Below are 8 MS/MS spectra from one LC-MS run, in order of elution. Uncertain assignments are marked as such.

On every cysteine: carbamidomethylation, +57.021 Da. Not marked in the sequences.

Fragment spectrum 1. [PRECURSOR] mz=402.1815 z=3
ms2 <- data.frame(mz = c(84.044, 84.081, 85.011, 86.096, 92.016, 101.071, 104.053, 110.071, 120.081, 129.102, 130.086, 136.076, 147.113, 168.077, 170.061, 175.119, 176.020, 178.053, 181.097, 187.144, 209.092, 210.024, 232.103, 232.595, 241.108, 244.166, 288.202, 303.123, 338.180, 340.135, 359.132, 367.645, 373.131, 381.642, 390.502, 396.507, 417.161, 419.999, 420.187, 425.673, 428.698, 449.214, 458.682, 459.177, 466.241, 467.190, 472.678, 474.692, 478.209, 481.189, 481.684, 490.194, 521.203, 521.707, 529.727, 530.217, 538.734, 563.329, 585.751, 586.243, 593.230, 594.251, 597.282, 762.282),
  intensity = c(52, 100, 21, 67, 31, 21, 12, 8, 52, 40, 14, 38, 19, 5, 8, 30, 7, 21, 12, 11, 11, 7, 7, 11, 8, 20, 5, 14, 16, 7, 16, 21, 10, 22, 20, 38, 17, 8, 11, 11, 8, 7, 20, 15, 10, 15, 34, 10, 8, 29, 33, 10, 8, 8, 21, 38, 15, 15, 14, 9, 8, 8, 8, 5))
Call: QGYFVEAQPK with a calcium ion in place of two protons (+37.947 Da); the site is not settled, 55% or other, 45%
Neutral mass: 1203.523 Da
Peaks accounted for: imm. Q-NH3 at 84.044 | imm. K-NH3 at 84.081 | a1 at 101.071 | imm. F at 120.081 | y1-H2O at 129.102 | y1-NH3 at 130.086 | imm. Y at 136.076 | y1 at 147.113 | b2-H2O at 168.077 | y2 at 244.166 | precursor-NH3 3+ at 396.507 | y7-NH3 2+ at 420.187 | y7 2+ at 428.698 | b4-H2O at 478.209 | y9 2+ at 538.734 | y5-NH3 at 593.230 | b6 at 762.282

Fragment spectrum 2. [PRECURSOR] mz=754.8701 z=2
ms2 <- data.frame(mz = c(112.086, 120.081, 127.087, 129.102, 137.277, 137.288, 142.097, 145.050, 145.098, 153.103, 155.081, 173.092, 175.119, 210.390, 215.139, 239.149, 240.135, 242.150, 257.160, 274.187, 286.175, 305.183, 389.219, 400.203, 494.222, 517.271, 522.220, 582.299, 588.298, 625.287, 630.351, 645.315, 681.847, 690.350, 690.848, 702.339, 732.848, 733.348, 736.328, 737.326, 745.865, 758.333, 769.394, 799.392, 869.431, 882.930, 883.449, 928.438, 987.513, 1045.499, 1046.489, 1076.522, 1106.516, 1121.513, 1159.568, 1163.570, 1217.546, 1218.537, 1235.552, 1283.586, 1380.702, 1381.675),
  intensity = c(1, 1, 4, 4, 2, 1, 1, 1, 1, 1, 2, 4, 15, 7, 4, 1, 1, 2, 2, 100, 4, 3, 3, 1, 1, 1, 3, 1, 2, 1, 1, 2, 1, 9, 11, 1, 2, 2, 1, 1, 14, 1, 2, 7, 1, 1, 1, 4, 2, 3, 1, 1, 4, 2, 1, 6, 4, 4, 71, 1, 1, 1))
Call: ELQETNAALQDVR with a sodium ion in place of a proton (+21.982 Da); the site is not settled, 90%
Species: Homo sapiens | Neutral mass: 1507.726 Da
Peaks accounted for: imm. R-NH3 at 112.086 | y1 at 175.119 | int. LQ at 242.150 | y2-NH3 at 257.160 | y2 at 274.187 | y3 at 389.219 | a4 at 494.222 | y4 at 517.271 | b4 at 522.220 | y5 at 630.351 | precursor-H2O 2+ at 745.865 | y8-NH3 at 869.431 | y9 at 987.513 | b11-H2O at 1217.546 | b11-NH3 at 1218.537 | b11 at 1235.552

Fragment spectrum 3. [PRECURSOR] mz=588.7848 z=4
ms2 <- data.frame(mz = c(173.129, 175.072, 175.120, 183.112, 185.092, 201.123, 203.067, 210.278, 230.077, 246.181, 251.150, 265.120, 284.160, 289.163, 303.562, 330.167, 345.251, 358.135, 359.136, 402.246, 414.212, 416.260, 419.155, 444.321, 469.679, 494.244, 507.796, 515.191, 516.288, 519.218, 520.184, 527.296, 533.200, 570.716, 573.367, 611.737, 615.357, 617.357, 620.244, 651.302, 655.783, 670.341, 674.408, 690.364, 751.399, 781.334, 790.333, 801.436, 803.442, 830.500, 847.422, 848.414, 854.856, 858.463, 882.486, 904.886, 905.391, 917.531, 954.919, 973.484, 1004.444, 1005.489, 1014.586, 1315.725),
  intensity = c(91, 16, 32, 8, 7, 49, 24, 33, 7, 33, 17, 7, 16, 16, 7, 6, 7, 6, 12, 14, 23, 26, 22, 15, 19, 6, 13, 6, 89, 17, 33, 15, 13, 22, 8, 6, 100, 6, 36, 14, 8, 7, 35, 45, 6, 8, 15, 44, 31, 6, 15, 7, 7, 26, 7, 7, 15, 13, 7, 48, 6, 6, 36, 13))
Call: VTTVASHTSDSDVPSGVTEVVVK with a calcium ion in place of two protons (+37.947 Da); the site is not settled, 90%
Species: Homo sapiens | Neutral mass: 2351.110 Da
Peaks accounted for: y3 2+ at 173.129 | b2-H2O at 183.112 | b2 at 201.123 | y2 at 246.181 | b3-H2O at 284.160 | int. VTE at 330.167 | y3 at 345.251 | y4 at 444.321 | y10 2+ at 507.796 | b10 2+ at 519.218 | y5 at 573.367 | b12 2+ at 620.244 | y19 3+ at 651.302 | y6 at 674.408 | b16-H2O 2+ at 781.334 | b16 2+ at 790.333 | y8 at 830.500 | y9 at 917.531 | b19 2+ at 954.919 | b20 2+ at 1004.444 | y10 at 1014.586 | y13 at 1315.725

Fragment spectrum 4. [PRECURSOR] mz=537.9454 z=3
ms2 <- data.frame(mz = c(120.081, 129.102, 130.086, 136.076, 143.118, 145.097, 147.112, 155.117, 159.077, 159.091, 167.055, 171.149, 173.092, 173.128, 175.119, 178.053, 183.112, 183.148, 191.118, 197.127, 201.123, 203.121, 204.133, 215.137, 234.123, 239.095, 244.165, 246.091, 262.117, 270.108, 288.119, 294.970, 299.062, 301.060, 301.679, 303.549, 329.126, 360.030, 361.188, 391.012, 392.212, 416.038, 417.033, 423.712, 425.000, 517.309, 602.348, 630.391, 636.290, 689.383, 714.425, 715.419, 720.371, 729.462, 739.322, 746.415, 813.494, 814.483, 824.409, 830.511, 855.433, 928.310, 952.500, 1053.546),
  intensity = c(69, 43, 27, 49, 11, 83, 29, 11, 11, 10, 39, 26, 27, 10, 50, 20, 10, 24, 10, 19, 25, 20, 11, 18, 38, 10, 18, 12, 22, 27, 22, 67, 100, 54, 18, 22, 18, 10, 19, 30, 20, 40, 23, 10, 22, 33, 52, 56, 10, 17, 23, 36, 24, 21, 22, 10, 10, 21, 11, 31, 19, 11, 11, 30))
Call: unidentified
Neutral mass: 1610.814 Da

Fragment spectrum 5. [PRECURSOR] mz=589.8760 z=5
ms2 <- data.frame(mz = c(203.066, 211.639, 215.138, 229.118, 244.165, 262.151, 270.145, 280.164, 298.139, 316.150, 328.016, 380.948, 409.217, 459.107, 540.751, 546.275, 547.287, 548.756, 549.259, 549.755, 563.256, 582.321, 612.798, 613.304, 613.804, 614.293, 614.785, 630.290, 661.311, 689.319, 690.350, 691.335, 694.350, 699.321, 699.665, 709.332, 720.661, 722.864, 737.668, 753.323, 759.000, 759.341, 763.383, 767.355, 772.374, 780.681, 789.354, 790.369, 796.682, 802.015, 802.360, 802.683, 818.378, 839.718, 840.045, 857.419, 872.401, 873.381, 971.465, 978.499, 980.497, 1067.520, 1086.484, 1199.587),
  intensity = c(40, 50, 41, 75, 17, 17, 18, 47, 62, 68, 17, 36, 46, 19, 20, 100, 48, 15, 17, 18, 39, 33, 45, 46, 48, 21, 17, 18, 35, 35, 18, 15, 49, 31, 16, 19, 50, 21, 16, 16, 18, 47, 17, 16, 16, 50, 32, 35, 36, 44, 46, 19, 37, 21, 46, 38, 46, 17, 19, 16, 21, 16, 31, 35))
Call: IDSLLEN[+0.9840]DRQQTHMLDVM[+15.9949]QDHFSR, 35% or IDSLLEN[+0.9840]DRQQTHM[+15.9949]LDVMQDHFSR, 25% or IDSLLENDRQQ[+0.9840]THMLDVM[+15.9949]QDHFSR, 10% or IDSLLENDRQ[+0.9840]QTHMLDVM[+15.9949]QDHFSR, 10% or other, 20%
Too few site-determining ions to place the modification firmly.
Neutral mass: 2944.344 Da
Peaks accounted for, assuming the first: b2 at 229.118 | y2 at 262.151 | b3-H2O at 298.139 | b3 at 316.150 | y3 at 409.217 | y4 at 546.275 | y15 3+ at 630.290 | y5 at 661.311 | b12-NH3 2+ at 699.321 | y17 3+ at 720.661 | y18 3+ at 759.000 | y18 3+ iso1 at 759.341 | b13-H2O 2+ at 767.355 | y6 at 789.354 | y19 3+ at 802.015 | y20 3+ at 839.718 | y20 3+ iso1 at 840.045 | y7-CH4SO at 872.401 | y8-CH4SO at 971.465 | y10-CH4SO at 1199.587

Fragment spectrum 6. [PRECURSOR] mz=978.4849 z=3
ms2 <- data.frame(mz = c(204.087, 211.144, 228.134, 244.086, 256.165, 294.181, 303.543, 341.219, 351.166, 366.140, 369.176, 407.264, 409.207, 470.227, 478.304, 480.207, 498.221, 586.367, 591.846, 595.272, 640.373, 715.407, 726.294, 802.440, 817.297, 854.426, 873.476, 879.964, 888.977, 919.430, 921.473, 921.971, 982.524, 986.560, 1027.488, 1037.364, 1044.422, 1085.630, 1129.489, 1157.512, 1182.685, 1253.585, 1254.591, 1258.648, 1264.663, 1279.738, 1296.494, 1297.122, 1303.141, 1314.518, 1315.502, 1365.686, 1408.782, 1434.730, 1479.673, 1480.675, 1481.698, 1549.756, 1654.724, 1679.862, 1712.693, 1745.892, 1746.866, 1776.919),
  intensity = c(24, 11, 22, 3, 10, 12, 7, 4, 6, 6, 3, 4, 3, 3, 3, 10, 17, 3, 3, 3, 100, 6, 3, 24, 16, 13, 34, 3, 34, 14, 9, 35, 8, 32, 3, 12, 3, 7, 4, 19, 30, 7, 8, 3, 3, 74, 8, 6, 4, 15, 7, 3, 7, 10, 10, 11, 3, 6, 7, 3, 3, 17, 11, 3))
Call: INLPPSTGCGCPP[+15.9949]GTEPPVLASEVQALR, 35% or other, 65%
Neutral mass: 2932.433 Da
Peaks accounted for: int. LP at 211.144 | b2 at 228.134 | int. PPV at 294.181 | b3 at 341.219 | int. PP[+15.9949]GT at 369.176 | int. PPVL at 407.264 | int. PPVLA at 478.304 | int. PP[+15.9949]GTE at 498.221 | y5 at 586.367 | y11 2+ at 591.846 | int. PP[+15.9949]GTEP at 595.272 | y12 2+ at 640.373 | y6 at 715.407 | y7 at 802.440 | y8 at 873.476 | y17 2+ at 888.977 | y9 at 986.560 | y10 at 1085.630 | b11 at 1157.512 | y11 at 1182.685 | y12 at 1279.738 | y25 2+ at 1297.122 | y13 at 1408.782 | b16 at 1654.724

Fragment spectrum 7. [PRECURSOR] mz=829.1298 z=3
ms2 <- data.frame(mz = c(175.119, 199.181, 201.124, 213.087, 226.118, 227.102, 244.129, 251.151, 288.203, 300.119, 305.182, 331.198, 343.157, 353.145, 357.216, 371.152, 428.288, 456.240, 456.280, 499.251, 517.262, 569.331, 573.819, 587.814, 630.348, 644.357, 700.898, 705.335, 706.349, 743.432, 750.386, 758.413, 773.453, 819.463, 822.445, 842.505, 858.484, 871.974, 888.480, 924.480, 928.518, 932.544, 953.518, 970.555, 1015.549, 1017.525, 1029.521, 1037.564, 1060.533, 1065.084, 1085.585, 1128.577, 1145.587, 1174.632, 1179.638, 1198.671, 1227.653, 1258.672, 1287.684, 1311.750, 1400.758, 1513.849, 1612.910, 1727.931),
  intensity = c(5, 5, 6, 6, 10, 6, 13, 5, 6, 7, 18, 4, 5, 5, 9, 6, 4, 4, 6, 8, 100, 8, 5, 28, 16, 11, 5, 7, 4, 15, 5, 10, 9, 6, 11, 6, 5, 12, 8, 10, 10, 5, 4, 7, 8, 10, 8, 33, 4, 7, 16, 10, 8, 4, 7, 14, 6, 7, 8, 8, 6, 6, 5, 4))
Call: KDIVTNN[-17.0265]GVIHLIDQVLIPDSAK, 35% or KDIVTN[-17.0265]NGVIHLIDQVLIPDSAK, 35% or other, 30%
Too few site-determining ions to place the modification firmly.
Neutral mass: 2484.368 Da
Peaks accounted for, assuming the first: y2-NH3 at 201.124 | int. PD at 213.087 | b2-H2O at 226.118 | b2-NH3 at 227.102 | b2 at 244.129 | int. IH at 251.151 | int. PDS at 300.119 | y3 at 305.182 | b3 at 357.216 | a4 at 428.288 | b4 at 456.280 | y5-H2O at 499.251 | y5 at 517.262 | b11 2+ at 587.814 | y6 at 630.348 | b12 2+ at 644.357 | b13 2+ at 700.898 | y7 at 743.432 | b7-H2O at 750.386 | b14 2+ at 758.413 | b15 2+ at 822.445 | y8 at 842.505 | b16 2+ at 871.974 | b9 at 924.480 | b17 2+ at 928.518 | y9 at 970.555 | y19 2+ at 1015.549 | b10 at 1037.564 | y20 2+ at 1065.084 | y10 at 1085.585 | b11 at 1174.632 | y11 at 1198.671 | y12 at 1311.750

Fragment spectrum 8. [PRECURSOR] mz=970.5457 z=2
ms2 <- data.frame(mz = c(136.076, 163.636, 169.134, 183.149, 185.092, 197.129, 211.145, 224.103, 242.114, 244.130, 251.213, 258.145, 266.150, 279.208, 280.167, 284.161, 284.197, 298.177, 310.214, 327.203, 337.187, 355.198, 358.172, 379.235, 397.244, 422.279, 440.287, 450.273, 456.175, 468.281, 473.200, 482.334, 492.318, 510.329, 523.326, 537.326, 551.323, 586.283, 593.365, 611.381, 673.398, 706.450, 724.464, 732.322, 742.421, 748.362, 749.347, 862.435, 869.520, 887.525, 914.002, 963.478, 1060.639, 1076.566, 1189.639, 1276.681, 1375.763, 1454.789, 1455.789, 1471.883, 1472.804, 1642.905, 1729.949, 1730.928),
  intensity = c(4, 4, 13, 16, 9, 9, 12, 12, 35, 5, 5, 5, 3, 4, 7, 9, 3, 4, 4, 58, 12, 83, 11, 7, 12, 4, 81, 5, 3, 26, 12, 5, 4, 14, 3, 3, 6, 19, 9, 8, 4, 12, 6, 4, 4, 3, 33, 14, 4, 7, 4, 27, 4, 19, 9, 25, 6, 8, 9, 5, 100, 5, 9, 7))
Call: LPSGLPVSLLTLYLDNN[-17.0265]K, 55% or LPSGLPVSLLTLYLDN[-17.0265]NK, 15% or other, 30%
Too few site-determining ions to place the modification firmly.
Neutral mass: 1939.077 Da
Peaks accounted for, assuming the first: imm. Y at 136.076 | int. PV-CO at 169.134 | a2 at 183.149 | int. PS at 185.092 | int. PV at 197.129 | b2 at 211.145 | int. PSG-H2O at 224.103 | int. PSG at 242.114 | y2 at 244.130 | int. SGL at 258.145 | int. PVS-H2O at 266.150 | b3-H2O at 280.167 | int. PVS at 284.161 | b3 at 298.177 | int. LPV at 310.214 | a4 at 327.203 | b4-H2O at 337.187 | b4 at 355.198 | y3 at 358.172 | int. LPVS at 397.244 | a5 at 440.287 | b5-H2O at 450.273 | y4-NH3 at 456.175 | b5 at 468.281 | y4 at 473.200 | int. PVSLL at 510.329 | int. PSGLPV at 551.323 | y5 at 586.283 | int. PVSLLT at 611.381 | y6-NH3 at 732.322 | y6 at 749.347 | y7 at 862.435 | y17 2+ at 914.002 | y8 at 963.478 | b11-H2O at 1060.639 | y9 at 1076.566 | y10 at 1189.639 | y11 at 1276.681 | y12 at 1375.763 | y13-H2O at 1454.789 | y13-NH3 at 1455.789 | y13 at 1472.804 | y15 at 1642.905 | y16 at 1729.949

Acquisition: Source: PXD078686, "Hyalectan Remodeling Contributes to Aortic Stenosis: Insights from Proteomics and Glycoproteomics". Derived from Homo sapiens. Recorded for this sample: material: aortic valve leaflet; extract: 4 M guanidine hydrochloride extract (core matrisome), deglycosylated. Cleavage enzyme: trypsin. The peptide ions were fragmented by HCD; the mass spectrometer was Q Exactive HF.